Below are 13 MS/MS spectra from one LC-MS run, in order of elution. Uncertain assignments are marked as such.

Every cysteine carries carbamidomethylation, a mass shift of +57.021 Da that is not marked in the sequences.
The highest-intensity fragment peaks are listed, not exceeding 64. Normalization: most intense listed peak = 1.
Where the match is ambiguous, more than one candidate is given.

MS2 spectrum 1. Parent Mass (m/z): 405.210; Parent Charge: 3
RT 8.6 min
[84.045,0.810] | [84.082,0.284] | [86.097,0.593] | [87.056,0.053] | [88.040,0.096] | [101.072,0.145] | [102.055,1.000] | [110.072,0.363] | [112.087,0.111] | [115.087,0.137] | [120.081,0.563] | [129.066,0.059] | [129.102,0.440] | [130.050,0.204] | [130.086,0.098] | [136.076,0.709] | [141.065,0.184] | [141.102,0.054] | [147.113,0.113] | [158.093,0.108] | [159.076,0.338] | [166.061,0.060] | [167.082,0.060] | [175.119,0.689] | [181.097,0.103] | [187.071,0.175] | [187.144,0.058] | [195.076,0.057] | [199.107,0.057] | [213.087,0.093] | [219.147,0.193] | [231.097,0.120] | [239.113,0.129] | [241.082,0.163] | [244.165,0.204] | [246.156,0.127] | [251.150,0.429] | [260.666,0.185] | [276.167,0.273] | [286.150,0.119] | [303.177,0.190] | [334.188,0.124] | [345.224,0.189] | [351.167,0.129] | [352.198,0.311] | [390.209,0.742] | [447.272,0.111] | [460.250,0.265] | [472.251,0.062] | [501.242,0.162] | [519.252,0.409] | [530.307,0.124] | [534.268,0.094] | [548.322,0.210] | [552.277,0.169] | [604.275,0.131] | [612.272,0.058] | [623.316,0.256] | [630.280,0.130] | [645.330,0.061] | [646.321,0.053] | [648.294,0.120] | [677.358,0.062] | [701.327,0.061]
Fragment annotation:
175.119,y1
303.177,y2
390.209,y3
519.252,y4
648.294,y5
251.150,b2
352.198,b3
158.093,y1-NH3
286.150,y2-NH3
501.242,y4-H2O
630.280,y5-H2O
334.188,b3-H2O
447.272,b4-H2O
548.322,b5-H2O
677.358,b6-H2O
84.045,imm E-H2O
86.097,imm L/I
101.072,imm Q
102.055,imm E
110.072,imm H
112.087,imm R-NH3
Sequence: LHTLTEESQR 99%
Elemental formula: C50H84N16O19 | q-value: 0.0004 | Observed mass: 1212.608 Da

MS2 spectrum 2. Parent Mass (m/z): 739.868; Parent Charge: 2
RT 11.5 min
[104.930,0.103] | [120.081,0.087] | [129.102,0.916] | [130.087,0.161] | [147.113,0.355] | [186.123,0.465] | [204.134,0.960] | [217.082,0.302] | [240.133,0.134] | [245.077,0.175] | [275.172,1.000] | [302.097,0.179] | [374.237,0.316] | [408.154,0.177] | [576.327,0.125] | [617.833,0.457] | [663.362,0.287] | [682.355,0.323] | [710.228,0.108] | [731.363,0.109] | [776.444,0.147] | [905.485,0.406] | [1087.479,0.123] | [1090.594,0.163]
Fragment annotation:
147.113,y1
204.134,y2
275.172,y3
374.237,y4
576.327,y6
663.362,y7
776.444,y8
905.485,y9
1090.594,y11
617.833,y13²⁺
682.355,y14²⁺
245.077,b2
302.097,b3
129.102,y1-H2O
130.087,y1-NH3
186.123,y2-H2O
1087.479,b11-H2O
217.082,a2
731.363,parent-NH3²⁺
Sequence: DEGSGKELSTTVAGK 99%
Elemental formula: C60H103N17O26 | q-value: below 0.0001 | Observed mass: 1477.721 Da

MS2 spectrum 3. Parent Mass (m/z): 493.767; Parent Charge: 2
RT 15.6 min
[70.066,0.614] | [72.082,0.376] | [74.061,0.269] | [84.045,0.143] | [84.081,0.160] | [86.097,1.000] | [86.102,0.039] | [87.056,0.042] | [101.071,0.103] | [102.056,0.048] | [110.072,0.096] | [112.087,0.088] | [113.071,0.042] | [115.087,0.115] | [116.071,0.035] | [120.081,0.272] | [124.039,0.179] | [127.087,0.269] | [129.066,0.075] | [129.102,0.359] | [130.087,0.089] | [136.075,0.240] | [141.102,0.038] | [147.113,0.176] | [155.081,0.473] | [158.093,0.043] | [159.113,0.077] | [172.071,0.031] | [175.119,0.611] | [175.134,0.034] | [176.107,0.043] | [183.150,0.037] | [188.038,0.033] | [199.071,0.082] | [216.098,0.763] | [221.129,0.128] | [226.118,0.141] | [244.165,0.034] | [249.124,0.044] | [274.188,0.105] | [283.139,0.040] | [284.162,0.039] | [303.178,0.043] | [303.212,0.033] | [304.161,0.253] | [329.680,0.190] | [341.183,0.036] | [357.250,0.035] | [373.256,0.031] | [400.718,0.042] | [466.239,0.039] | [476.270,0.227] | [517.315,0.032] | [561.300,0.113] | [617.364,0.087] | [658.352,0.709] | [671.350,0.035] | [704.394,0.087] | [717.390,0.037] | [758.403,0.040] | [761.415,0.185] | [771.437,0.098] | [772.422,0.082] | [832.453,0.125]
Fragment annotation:
175.119,y1
274.188,y2
561.300,y5
658.352,y6
329.680,y6²⁺
771.437,y7
216.098,b2
158.093,y1-NH3
199.071,b2-NH3
74.061,a1
70.066,imm P
72.082,imm V
84.045,imm E-H2O
86.097,imm L/I
87.056,imm N
102.056,imm E
112.087,imm R-NH3
Sequence: TNLPAESVR 99%
Elemental formula: C41H71N13O15 | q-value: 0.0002 | Observed mass: 985.519 Da

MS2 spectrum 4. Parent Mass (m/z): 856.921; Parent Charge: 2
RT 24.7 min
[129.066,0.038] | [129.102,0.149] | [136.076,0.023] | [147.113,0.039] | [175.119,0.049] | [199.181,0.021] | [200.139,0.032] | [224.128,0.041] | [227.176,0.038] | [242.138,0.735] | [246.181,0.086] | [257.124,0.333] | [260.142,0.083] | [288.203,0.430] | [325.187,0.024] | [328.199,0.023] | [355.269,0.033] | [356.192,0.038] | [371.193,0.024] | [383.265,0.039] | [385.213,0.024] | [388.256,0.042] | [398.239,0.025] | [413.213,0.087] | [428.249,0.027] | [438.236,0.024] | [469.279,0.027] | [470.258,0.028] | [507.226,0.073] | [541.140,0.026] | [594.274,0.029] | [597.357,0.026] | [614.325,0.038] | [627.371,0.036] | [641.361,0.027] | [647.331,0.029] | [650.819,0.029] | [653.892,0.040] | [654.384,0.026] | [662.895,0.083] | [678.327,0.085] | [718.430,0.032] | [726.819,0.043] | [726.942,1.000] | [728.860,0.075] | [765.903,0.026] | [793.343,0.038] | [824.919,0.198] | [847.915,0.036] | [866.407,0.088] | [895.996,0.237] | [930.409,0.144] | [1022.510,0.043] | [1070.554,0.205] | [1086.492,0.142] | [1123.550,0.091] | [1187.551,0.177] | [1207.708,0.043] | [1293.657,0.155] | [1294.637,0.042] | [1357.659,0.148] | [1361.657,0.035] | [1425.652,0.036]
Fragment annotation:
175.119,y1
288.203,y2
678.327,y6
793.343,y7
930.409,y8
1086.492,y10
1187.551,y11
594.274,y11²⁺
650.819,y12²⁺
1357.659,y13
728.860,y14²⁺
129.066,b2
257.124,b3
356.192,b4
413.213,b5
1425.652,b15
385.213,y3-H2O
614.325,y6-CH4SO
866.407,y8-CH4SO
1123.550,y11-CH4SO
1293.657,y13-CH4SO
328.199,a4
824.919,parent-CH4SO²⁺
847.915,parent-H2O²⁺
398.239,int QVGL
Sequence: GAQVGLTGVHDAGM(ox)DLR 99%
Elemental formula: C70H117N23O25S | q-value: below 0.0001 | Observed mass: 1711.827 Da

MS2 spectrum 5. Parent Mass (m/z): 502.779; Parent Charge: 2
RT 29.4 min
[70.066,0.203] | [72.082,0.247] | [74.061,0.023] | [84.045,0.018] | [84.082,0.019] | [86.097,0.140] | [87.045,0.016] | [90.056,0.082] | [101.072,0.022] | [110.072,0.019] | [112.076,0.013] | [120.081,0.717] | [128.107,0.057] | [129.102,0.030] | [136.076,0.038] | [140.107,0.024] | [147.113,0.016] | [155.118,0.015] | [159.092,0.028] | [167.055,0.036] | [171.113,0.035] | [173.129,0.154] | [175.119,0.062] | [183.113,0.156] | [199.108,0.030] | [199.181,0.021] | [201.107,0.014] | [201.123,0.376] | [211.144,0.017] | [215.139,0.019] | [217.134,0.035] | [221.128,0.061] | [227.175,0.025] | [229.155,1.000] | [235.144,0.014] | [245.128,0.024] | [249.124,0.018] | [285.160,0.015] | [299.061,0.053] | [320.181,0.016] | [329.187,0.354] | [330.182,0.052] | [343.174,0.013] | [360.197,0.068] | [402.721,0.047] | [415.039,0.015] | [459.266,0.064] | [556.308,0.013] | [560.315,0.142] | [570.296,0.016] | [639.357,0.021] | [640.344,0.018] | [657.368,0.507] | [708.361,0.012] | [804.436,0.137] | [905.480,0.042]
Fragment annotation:
175.119,y1
360.197,y3
459.266,y4
560.315,y5
657.368,y6
329.187,y6²⁺
804.436,y7
402.721,y7²⁺
905.480,y8
201.123,b2
343.174,y3-NH3
639.357,y6-H2O
640.344,y6-NH3
320.181,y6-H2O²⁺
183.113,b2-H2O
330.182,b3-H2O
173.129,a2
171.113,int PT-CO
199.108,int PT
217.134,int FP-CO
221.128,int TF-CO
245.128,int FP
249.124,int TF
70.066,imm P
72.082,imm V
74.061,imm T
120.081,imm F
Sequence: VTFPTVNAR 99%
Elemental formula: C45H73N13O13 | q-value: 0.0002 | Observed mass: 1003.543 Da

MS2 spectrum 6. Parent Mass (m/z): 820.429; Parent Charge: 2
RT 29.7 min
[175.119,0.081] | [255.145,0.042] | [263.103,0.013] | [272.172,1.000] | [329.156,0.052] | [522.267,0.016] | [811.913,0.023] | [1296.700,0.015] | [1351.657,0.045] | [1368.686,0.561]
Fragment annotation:
175.119,y1
272.172,y2
329.156,b3
1368.686,b13
255.145,y2-NH3
1351.657,b13-NH3
811.913,parent-NH3²⁺
Sequence: RGDQGGILQNTLDPR 60%; something unlisted 40%
Observed mass: 1638.843 Da

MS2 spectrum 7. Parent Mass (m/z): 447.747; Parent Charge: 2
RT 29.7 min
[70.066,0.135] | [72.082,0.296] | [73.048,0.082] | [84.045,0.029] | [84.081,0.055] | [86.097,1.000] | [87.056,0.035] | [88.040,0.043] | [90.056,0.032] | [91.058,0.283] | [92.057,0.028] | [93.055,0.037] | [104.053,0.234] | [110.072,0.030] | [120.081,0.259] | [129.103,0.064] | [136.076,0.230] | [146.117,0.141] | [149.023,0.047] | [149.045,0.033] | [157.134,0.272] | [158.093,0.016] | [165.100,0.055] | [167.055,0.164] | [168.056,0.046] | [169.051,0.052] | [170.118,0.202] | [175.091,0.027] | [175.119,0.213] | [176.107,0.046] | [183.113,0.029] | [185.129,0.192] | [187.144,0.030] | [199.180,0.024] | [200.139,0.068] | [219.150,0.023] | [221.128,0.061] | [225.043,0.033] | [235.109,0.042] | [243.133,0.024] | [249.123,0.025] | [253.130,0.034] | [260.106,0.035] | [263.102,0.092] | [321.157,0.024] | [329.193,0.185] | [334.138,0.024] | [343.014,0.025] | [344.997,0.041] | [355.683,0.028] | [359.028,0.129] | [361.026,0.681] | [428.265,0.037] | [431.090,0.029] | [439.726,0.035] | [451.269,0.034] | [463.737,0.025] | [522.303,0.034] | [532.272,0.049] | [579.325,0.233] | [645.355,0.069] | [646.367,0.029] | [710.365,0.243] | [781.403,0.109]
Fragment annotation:
175.119,y1
451.269,y3
522.303,y4
579.325,y5
710.365,y6
355.683,y6²⁺
781.403,y7
185.129,b2
158.093,y1-NH3
321.157,y2-NH3
157.134,a2
260.106,int AMG
86.097,imm L/I
104.053,imm M
136.076,imm Y
Sequence: LAMGAIYR 99%
Elemental formula: C40H67N11O10S | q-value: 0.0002 | Observed mass: 893.479 Da

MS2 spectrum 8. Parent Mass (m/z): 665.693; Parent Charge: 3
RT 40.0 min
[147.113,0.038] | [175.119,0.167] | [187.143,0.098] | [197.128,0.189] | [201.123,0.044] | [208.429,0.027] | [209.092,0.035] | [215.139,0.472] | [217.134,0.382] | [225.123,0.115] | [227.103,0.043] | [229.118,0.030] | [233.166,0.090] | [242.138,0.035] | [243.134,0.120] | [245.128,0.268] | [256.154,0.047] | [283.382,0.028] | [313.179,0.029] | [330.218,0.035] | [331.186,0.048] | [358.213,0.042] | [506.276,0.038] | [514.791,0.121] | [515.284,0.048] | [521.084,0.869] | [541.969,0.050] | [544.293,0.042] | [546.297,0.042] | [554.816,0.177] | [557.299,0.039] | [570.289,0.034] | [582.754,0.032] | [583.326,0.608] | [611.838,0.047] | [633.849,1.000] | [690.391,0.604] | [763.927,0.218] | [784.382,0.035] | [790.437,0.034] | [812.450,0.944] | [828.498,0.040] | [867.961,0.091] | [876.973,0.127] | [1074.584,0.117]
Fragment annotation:
175.119,y1
557.299,y5
554.816,y11²⁺
583.326,y12²⁺
633.849,y13²⁺
690.391,y14²⁺
763.927,y15²⁺
812.450,y16²⁺
541.969,y16³⁺
876.973,y17²⁺
243.134,b2
546.297,y11-NH3²⁺
867.961,y17-H2O²⁺
225.123,b2-H2O
215.139,a2
209.092,int EP-H2O
217.134,int PF-CO
227.103,int EP
245.128,int PF
358.213,int PFI
Sequence: EIEPFITGPGGAIRPTPSR 50%; EIEPFLTGPGGAIRPTPSR 50%
These differ only by I and L, which have the same mass.
Observed mass: 1994.057 Da

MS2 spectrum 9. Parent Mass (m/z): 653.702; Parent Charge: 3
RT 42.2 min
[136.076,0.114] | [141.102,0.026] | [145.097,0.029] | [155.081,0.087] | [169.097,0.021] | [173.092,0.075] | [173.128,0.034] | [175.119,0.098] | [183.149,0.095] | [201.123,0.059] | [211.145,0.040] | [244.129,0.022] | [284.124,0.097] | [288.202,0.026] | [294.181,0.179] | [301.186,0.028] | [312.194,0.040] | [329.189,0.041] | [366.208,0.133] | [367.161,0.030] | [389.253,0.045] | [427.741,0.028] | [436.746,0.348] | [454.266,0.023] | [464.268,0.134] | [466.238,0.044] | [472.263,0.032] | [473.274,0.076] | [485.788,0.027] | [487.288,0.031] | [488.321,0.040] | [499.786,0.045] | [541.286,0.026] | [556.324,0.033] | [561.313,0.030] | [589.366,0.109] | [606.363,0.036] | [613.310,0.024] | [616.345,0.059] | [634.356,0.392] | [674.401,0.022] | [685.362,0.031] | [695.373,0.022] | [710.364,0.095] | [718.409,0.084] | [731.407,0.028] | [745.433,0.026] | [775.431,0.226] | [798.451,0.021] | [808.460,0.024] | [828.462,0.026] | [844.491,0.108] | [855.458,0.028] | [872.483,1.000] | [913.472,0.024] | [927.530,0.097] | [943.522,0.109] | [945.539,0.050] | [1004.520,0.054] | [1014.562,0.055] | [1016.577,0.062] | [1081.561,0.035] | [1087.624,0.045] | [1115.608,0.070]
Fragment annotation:
175.119,y1
288.202,y2
389.253,y3
488.321,y4
589.366,y5
718.409,y6
775.431,y7
872.483,y8
436.746,y8²⁺
943.522,y9
472.263,y9²⁺
1014.562,y10
1115.608,y11
487.288,b5
634.356,b6
731.407,b7
366.208,b7²⁺
844.491,b8
945.539,b9
473.274,b9²⁺
1016.577,b10
1087.624,b11
855.458,y8-NH3
427.741,y8-H2O²⁺
211.145,b2-NH3
312.194,b3-NH3
616.345,b6-H2O
927.530,b9-H2O
464.268,b9-H2O²⁺
499.786,b10-H2O²⁺
606.363,a6
141.102,int AP-CO
145.097,int TA-CO
155.081,int PG
169.097,int AP
173.092,int TA
173.128,int VT-CO
201.123,int VT
244.129,int TAA
284.124,int PGE
454.266,int PITAA
Sequence: KVTASFPITAAPGETVTLR 99%
Elemental formula: C88H147N23O27 | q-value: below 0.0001 | Observed mass: 1958.084 Da

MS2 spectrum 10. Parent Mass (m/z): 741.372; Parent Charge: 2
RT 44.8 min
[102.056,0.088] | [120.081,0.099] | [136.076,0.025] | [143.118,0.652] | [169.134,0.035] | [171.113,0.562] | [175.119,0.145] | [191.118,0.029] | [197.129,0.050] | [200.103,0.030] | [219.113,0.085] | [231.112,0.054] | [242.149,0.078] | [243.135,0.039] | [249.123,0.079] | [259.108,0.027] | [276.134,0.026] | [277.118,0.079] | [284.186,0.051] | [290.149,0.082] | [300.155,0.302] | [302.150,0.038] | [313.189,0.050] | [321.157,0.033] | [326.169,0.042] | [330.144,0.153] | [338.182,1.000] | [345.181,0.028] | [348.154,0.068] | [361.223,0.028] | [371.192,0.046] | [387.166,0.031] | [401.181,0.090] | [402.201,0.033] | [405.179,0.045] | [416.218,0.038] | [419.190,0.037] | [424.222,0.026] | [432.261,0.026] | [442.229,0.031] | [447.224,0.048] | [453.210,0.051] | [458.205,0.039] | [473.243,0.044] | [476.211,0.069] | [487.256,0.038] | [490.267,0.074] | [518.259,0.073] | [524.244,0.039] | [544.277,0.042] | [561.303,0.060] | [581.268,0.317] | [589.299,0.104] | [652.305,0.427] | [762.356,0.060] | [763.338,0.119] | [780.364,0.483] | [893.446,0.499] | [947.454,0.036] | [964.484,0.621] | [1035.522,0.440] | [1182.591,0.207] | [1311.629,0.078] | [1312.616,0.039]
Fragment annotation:
175.119,y1
338.182,y2
453.210,y3
524.244,y4
581.268,y5
652.305,y6
780.364,y7
893.446,y8
964.484,y9
1035.522,y10
1182.591,y11
1311.629,y12
171.113,b2
300.155,b3
447.224,b4
518.259,b5
589.299,b6
321.157,y2-NH3
762.356,y7-H2O
763.338,y7-NH3
947.454,y9-NH3
143.118,a2
490.267,a5
561.303,a6
191.118,int FA-CO
200.103,int QA
219.113,int FA
242.149,int LQ
243.135,int IE
249.123,int EF-CO
259.108,int EF-H2O
277.118,int EF
290.149,int FAA
313.189,int ALQ
330.144,int EFA-H2O
348.154,int EFA
419.190,int EFAA
102.056,imm E
120.081,imm F
136.076,imm Y
Sequence: GIEFAALQAGADYR 99%
Elemental formula: C66H100N18O21 | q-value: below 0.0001 | Observed mass: 1480.729 Da

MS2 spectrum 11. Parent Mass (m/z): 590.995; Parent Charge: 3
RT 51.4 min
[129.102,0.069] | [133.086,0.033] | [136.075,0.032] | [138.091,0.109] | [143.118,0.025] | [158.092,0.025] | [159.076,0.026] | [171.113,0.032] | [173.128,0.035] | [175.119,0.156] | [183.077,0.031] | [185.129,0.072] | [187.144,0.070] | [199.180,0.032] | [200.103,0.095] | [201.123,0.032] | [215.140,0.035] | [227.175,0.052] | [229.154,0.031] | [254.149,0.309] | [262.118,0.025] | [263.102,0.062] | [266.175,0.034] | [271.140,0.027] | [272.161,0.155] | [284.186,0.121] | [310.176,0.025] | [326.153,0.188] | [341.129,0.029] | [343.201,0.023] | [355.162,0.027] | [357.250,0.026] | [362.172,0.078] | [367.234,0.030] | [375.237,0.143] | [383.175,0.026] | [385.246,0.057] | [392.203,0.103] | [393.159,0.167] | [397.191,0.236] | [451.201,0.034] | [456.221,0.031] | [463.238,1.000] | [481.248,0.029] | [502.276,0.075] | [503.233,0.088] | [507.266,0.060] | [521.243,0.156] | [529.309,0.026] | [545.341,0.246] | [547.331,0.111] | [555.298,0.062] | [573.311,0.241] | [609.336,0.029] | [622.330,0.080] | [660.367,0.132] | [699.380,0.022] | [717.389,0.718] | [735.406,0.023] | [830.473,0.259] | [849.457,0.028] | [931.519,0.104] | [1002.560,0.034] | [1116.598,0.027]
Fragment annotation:
175.119,y1
375.237,y3
545.341,y5
660.367,y6
717.389,y7
830.473,y8
931.519,y9
1002.560,y10
1116.598,y11
159.076,b2
272.161,b3
385.246,b4
158.092,y1-NH3
699.380,y7-H2O
254.149,b3-H2O
367.234,b4-H2O
357.250,a4
271.140,int AQA
Sequence: ASLLAQANATLGDGLTVR 99%
Elemental formula: C75H131N23O26 | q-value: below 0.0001 | Observed mass: 1769.963 Da

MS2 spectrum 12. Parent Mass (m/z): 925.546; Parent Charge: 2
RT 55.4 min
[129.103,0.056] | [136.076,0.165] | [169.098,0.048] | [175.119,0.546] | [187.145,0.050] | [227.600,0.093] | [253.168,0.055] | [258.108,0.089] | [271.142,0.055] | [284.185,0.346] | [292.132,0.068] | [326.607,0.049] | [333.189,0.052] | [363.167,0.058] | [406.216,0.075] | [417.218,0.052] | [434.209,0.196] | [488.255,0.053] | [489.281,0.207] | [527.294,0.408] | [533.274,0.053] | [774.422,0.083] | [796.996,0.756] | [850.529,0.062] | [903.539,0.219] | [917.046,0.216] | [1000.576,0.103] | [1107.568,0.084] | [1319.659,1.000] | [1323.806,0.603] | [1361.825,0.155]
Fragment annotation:
175.119,y1
489.281,y4
1000.576,y9
1323.806,y12
796.996,y14²⁺
258.108,b3
527.294,b5
850.529,b8
1361.825,b13
917.046,parent-NH3²⁺
Sequence: AGELRPLIIVGIENTVR 65%; AGELRPLILVGIENTVR 25%
These differ only by I and L, which have the same mass.
Observed mass: 1849.077 Da
Probable co-eluting peptide: AAYGAVPDALAALGYDSAR, charge 2, m/z 926.47; its peaks: y3 333.189, b4 363.167, b6 533.274, y13 1319.659

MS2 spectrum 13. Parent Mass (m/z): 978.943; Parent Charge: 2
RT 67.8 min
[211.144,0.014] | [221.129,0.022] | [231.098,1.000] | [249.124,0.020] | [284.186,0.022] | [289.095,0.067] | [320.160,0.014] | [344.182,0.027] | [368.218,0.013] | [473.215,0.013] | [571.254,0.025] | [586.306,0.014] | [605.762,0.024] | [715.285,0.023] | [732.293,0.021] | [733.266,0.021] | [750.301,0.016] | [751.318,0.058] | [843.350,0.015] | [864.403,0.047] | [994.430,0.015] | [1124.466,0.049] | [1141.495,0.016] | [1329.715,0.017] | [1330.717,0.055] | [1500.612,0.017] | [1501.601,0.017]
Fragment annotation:
231.098,y2
344.182,y3
249.124,b2
750.301,b7
994.430,b9
1141.495,b10
1500.612,b14
732.293,b7-H2O
1124.466,b10-NH3
221.129,a2
211.144,int IP
289.095,int CAG
Sequence: TFGENNSPFFCAGALIPD 90%
Elemental formula: C88H125N21O28S | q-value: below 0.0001 | Observed mass: 1955.871 Da

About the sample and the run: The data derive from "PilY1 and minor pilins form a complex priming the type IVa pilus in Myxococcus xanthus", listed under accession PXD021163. Taxon: Myxococcus xanthus DK 1622. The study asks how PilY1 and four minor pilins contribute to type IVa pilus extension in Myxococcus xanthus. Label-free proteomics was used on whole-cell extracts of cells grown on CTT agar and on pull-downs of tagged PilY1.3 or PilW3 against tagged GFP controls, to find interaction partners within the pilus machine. The sample: strain: DK1622 derivative. Cleavage enzyme: trypsin. Data acquired on Q Exactive.